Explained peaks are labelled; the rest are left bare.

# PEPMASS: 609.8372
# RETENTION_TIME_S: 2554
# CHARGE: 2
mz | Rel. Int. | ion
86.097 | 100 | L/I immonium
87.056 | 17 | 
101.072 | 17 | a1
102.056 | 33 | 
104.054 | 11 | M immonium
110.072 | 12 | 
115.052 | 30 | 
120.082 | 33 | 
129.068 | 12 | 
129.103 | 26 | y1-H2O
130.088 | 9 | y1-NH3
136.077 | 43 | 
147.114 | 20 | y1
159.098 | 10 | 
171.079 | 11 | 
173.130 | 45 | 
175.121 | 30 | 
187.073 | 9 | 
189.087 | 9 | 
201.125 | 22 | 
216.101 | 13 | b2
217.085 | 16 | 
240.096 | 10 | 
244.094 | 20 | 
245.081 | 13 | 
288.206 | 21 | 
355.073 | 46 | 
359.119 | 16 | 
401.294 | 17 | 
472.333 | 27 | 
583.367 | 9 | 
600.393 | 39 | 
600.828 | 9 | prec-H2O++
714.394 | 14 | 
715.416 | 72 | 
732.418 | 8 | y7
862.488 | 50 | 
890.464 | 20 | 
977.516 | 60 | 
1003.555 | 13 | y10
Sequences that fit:
1) QSLSAAIAAMQK | about even
Measured neutral mass: 1217.660 Da

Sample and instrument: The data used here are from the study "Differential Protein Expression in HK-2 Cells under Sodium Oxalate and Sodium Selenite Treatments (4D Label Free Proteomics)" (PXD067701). The sample was sourced from Homo sapiens. Digested with trypsin. MS2 spectra: HCD, acquired on Q Exactive.